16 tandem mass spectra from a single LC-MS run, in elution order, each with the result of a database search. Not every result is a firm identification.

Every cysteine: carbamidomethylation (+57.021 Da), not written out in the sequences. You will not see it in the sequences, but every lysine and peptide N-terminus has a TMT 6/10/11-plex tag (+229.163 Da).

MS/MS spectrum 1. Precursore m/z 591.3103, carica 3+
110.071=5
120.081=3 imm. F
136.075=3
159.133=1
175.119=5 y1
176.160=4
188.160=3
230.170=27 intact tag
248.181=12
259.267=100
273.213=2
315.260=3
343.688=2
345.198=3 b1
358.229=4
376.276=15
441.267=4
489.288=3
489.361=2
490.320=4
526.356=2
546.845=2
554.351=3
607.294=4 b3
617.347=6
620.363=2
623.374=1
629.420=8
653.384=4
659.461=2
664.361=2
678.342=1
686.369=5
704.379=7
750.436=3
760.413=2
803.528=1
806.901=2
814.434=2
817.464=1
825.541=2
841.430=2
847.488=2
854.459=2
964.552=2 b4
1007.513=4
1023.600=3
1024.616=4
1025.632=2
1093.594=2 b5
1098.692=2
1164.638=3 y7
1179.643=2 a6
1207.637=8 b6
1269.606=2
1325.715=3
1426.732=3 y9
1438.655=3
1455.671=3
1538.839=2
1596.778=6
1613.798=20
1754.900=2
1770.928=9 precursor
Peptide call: DFDKENFQNR selected as M+1, more likely than not, 75%
Precursor neutral mass: 1770.909 Da (M+1 peak)

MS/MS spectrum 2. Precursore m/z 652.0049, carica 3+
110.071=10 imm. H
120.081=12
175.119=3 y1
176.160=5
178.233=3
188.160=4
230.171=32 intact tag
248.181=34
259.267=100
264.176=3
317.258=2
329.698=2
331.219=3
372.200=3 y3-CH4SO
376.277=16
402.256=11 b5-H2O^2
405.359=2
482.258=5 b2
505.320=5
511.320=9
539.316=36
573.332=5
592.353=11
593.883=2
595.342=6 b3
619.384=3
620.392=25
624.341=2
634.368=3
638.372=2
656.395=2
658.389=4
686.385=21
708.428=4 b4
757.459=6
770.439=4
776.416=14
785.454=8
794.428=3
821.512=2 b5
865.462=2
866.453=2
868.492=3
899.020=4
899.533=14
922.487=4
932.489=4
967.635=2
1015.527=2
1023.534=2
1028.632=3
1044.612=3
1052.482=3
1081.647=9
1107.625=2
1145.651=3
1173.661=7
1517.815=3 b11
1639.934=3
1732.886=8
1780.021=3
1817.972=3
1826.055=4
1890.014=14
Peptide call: HDLLLPACRPDM[Oxidation]NR selected as M+1, about even, 60%
Precursor neutral mass: 1952.993 Da (M+1 peak)

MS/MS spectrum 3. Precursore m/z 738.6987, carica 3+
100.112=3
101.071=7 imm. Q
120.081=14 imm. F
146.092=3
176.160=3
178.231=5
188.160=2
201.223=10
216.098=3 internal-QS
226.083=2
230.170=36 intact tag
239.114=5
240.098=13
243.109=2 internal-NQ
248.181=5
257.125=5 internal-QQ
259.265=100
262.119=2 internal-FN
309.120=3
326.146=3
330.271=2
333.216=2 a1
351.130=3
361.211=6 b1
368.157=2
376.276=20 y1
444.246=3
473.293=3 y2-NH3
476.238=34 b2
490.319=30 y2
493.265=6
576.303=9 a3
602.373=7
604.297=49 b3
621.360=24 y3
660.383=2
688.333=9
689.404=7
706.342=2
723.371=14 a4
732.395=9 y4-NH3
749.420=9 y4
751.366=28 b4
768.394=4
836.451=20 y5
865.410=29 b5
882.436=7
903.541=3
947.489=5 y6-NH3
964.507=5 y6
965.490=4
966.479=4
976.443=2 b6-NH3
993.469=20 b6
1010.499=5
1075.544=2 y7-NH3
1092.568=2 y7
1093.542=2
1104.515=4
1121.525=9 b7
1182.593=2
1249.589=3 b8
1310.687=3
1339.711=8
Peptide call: MDQFNQQQQSQMNK selected as M+1, almost certain, 99%
Mods: only the fixed ones
Elemental formula: C86[13C]8H151N25[15N]2O30S2
Precursor neutral mass: 2213.074 Da (M+1 peak)

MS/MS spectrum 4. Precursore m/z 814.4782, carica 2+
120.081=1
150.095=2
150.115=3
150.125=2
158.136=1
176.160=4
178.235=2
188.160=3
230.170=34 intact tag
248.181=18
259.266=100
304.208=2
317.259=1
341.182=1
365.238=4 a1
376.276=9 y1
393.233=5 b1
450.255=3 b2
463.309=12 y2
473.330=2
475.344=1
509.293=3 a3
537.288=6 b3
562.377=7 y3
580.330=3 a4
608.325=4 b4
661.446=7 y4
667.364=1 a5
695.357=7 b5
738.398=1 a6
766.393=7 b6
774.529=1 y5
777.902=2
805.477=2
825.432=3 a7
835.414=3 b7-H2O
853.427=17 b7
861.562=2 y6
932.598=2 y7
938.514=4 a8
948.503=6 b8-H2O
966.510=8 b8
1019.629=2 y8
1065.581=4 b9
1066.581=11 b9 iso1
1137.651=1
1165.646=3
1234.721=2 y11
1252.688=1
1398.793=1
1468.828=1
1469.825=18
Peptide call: YGSASASIVVSK selected as M+1, almost certain, 99%
Mods: only the fixed ones
Elemental formula: C67[13C]8H125N15[15N]2O22
Precursor neutral mass: 1626.942 Da (M+1 peak)

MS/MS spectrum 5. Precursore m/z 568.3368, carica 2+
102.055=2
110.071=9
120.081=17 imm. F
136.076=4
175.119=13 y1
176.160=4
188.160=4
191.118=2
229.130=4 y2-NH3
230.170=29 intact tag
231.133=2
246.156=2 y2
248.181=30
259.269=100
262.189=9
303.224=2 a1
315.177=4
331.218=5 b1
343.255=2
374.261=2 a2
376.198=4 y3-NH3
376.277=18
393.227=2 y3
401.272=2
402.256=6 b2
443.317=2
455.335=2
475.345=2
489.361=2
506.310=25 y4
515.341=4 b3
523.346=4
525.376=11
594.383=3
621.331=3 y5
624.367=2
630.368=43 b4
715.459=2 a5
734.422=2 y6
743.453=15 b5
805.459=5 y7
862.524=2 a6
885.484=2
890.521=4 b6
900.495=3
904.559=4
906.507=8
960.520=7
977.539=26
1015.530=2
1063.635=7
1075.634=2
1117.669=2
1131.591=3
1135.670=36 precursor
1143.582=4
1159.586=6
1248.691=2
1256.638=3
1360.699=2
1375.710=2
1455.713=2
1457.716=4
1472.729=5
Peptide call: TAIN[Deamidated]IFAR, almost certain, 99%
Mods: deamidation on N4
Elemental formula: C49[13C]4H87N12[15N]O14
Mass error: -0.8 ppm
Precursor neutral mass: 1134.659 Da

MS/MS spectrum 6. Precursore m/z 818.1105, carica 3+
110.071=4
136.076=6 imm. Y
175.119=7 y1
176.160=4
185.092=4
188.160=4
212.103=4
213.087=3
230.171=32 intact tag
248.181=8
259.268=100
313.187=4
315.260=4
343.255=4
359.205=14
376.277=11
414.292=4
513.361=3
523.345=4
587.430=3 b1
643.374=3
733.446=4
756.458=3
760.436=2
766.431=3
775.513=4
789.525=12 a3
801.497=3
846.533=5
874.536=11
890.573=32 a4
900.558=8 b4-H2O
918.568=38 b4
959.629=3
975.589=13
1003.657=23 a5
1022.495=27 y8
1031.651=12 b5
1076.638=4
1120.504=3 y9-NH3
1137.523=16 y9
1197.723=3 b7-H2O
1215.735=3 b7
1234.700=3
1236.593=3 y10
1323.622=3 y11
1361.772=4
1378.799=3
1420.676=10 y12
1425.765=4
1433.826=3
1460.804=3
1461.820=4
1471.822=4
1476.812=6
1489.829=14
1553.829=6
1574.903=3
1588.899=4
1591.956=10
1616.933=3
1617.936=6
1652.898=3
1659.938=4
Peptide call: KTETIPSVN[Deamidated]GSYLTYYR selected as M+1, about even, 60%
Precursor neutral mass: 2451.310 Da (M+1 peak)

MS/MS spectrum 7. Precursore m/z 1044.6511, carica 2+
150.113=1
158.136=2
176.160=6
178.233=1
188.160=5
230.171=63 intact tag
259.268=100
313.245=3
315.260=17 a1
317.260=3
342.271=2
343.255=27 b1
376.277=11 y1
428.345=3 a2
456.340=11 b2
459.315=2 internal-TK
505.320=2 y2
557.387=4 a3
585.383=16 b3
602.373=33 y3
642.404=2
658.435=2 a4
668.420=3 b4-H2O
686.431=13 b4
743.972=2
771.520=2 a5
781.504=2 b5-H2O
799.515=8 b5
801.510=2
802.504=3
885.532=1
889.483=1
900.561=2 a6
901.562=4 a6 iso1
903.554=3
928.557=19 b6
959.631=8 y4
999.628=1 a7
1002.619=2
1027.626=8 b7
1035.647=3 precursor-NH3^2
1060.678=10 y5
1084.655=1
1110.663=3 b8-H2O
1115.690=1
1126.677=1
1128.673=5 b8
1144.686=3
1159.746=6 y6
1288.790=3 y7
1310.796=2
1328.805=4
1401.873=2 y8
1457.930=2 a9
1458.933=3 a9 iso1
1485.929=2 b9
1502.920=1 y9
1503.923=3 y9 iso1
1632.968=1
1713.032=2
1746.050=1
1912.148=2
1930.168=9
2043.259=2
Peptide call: IIETLEVTKPEK selected as M+1, almost certain, 99%
Mods: only the fixed ones
Elemental formula: C87[13C]12H170N17[15N]3O27
Precursor neutral mass: 2087.288 Da (M+1 peak)

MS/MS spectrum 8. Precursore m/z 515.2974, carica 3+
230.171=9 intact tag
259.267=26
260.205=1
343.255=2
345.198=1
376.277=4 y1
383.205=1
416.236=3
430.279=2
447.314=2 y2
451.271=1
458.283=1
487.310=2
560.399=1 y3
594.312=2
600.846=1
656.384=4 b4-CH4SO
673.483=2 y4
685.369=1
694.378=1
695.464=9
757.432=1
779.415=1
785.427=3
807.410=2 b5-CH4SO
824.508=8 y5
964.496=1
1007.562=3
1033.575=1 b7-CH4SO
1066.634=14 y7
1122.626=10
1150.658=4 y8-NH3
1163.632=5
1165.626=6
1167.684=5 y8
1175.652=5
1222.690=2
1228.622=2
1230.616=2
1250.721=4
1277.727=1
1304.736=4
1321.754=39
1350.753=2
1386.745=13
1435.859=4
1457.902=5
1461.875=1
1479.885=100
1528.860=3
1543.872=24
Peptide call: M[Oxidation]TLEEILAK + a sodium ion in place of a proton (+21.982 Da) (site open), about even, 40%
Precursor neutral mass: 1542.870 Da

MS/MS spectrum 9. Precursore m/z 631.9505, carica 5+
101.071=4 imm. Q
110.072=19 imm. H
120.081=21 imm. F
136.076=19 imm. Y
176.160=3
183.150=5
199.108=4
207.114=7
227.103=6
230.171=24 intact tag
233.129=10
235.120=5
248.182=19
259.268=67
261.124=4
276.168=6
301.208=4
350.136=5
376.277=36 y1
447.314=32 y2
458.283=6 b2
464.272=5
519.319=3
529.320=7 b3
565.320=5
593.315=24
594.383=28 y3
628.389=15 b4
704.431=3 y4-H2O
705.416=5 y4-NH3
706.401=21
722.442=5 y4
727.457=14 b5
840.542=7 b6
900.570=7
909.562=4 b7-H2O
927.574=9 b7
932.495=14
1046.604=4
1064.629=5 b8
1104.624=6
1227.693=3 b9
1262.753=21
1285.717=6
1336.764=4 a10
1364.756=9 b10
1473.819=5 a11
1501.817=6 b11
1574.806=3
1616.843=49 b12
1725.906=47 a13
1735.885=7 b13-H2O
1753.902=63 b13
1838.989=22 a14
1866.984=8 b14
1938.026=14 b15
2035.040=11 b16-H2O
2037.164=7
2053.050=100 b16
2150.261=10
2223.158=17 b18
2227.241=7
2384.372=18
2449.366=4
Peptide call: LDAVVLSHYHHDHIADIGPLQFAK selected as M+1, almost certain, 99%
Mods: only the fixed ones
Elemental formula: C140[13C]8H226N36[15N]2O38
Precursor neutral mass: 3154.716 Da (M+1 peak)

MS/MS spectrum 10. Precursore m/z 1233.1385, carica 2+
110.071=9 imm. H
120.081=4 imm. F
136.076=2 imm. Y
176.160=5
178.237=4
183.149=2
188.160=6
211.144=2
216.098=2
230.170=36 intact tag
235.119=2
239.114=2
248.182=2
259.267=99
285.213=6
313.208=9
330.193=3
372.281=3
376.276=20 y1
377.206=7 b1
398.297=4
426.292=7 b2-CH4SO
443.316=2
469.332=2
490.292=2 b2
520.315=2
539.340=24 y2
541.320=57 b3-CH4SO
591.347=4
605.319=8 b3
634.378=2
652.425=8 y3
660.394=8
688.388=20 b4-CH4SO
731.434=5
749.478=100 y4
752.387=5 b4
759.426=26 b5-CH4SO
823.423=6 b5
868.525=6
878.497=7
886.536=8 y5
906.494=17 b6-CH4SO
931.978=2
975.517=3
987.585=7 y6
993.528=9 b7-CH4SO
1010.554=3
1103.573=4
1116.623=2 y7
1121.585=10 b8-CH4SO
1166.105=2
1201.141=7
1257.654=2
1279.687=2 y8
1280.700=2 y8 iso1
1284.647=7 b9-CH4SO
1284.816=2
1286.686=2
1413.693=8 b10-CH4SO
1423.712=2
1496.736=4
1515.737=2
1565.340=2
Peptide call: M[Oxidation]LDFAFSQYETHPLYK selected as M+1, almost certain, 99%
Mods: oxidation on M1
Elemental formula: C110[13C]8H172N22[15N]2O31S
Precursor neutral mass: 2464.262 Da (M+1 peak)

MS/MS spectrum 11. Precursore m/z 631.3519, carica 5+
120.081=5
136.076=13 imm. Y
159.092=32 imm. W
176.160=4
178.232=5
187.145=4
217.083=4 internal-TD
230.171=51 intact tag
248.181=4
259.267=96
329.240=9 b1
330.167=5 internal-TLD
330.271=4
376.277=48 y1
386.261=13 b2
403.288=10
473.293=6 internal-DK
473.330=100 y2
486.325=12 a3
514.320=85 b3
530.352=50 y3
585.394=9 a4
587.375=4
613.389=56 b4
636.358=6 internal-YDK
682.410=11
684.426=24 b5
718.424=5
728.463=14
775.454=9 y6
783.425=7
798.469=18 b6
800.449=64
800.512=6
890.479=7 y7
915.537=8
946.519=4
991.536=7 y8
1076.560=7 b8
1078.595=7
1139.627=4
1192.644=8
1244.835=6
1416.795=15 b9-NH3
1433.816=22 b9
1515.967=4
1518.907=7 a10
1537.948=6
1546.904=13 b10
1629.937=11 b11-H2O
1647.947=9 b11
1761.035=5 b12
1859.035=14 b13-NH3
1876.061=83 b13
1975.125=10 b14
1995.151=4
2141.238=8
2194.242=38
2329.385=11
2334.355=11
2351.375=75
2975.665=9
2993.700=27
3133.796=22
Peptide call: VGQVANYDKLTLDVWTDGSTGPK selected as M+1, almost certain, 99%
Mods: only the fixed ones
Elemental formula: C133[13C]12H230N31[15N]3O43
Precursor neutral mass: 3151.723 Da (M+1 peak)

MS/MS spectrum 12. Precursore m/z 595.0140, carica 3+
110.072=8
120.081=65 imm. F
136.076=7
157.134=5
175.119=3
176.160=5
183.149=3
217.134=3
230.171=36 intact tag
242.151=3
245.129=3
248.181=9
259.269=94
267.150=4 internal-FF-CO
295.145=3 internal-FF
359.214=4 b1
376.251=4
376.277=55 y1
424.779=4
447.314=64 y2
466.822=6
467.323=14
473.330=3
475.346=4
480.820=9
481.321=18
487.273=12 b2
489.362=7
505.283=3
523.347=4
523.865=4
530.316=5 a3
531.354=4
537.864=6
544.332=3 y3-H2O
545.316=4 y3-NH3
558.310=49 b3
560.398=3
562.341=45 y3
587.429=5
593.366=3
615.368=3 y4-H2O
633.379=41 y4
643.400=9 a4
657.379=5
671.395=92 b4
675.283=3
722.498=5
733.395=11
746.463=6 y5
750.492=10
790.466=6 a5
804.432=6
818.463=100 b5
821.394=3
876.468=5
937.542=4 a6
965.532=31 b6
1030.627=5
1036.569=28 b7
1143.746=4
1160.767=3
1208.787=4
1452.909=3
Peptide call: EQAIFFAIAN[Deamidated]AK selected as M+1, highly likely, 90%
Mods: deamidation on N10
Elemental formula: C78[13C]8H134N16[15N]2O22
Precursor neutral mass: 1782.020 Da (M+1 peak)

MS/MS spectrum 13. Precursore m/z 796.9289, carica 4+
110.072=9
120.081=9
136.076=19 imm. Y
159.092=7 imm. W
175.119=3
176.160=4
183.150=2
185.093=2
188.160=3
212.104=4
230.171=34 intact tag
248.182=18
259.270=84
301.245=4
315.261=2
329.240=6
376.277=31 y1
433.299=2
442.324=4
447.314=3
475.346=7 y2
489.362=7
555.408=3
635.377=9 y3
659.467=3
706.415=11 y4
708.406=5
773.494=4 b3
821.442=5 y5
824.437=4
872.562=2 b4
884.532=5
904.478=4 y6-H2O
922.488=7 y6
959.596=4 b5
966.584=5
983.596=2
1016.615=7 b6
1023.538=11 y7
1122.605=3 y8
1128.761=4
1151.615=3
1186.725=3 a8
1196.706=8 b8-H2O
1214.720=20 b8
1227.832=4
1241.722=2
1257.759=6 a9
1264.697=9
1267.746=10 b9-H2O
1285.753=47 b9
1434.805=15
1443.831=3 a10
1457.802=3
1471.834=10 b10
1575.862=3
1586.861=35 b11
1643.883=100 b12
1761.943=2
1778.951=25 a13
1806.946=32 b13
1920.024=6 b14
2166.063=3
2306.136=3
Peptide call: KGEVSGPTAWDGYIAAVTTDACVK selected as M+1, almost certain, 99%
Mods: only the fixed ones
Elemental formula: C133[13C]12H230N31[15N]3O43S
Precursor neutral mass: 3183.686 Da (M+1 peak)

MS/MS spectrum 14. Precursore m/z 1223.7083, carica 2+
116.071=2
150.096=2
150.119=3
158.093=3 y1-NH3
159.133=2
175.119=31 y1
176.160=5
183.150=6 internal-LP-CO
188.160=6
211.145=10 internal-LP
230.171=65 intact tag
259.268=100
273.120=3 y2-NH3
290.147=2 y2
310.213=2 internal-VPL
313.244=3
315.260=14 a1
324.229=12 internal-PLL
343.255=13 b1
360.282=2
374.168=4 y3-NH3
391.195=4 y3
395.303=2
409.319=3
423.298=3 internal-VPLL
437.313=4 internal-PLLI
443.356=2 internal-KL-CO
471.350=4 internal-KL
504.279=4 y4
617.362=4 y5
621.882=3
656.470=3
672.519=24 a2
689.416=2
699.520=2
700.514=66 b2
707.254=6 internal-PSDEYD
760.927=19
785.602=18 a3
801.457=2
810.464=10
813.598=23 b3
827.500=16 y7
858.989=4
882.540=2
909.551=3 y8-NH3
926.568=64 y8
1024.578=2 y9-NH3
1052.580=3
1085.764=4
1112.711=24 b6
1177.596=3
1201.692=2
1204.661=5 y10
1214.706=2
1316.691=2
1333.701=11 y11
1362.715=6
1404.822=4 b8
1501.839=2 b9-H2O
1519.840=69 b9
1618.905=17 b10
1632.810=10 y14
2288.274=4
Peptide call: LKLPSDEYDVPLLITDR selected as M+1, almost certain, 99%
Mods: only the fixed ones
Elemental formula: C106[13C]8H187N23[15N]2O33
Precursor neutral mass: 2445.402 Da (M+1 peak)

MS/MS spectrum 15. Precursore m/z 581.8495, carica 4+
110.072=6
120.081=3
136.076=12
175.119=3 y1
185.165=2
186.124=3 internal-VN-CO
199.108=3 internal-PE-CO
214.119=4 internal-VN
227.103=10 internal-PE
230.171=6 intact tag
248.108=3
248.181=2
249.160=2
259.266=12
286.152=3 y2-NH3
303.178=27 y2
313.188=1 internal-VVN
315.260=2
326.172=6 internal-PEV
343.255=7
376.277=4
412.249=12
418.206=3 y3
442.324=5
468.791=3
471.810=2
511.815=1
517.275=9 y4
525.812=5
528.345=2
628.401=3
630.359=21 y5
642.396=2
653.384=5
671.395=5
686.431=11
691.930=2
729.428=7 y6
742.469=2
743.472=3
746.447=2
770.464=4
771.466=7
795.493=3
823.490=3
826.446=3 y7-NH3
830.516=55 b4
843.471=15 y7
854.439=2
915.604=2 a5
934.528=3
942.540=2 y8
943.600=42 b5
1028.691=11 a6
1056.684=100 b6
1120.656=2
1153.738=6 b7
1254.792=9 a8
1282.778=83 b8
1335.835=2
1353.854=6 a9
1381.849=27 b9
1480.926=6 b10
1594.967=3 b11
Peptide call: KAGDIIPEVVNVLVDQR selected as M+1, almost certain, 99%
Mods: only the fixed ones
Elemental formula: C98[13C]8H181N25[15N]2O30
Precursor neutral mass: 2323.369 Da (M+1 peak)

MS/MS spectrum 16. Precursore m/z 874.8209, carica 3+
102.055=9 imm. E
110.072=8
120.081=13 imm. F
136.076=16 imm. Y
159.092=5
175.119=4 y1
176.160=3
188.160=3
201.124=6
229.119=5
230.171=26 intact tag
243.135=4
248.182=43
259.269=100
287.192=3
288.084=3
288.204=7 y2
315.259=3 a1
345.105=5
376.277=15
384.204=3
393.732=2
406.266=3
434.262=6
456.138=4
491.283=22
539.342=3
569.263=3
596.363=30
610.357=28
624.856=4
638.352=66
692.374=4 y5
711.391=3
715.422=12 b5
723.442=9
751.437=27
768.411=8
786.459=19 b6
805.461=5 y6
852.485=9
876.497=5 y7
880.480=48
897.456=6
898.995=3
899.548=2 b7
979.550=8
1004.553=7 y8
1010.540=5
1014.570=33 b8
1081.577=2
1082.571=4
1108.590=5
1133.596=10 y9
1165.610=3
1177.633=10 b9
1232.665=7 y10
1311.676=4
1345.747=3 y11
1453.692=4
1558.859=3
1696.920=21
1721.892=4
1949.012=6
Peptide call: LVSADAIDYVLVEQAIQEFIR selected as M+1, almost certain, 99%
Mods: only the fixed ones
Elemental formula: C117[13C]4H194N27[15N]O36
Precursor neutral mass: 2621.441 Da (M+1 peak)

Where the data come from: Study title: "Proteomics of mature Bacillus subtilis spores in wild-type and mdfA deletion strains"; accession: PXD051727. Sampled organism(s): Bacillus subtilis PY79. Recorded for this sample: strain: PY79; material: mature spores; extract: high pH reversed-phase peptide fraction; fraction: 5. Digestion enzyme: trypsin. The instrument used was Orbitrap Fusion.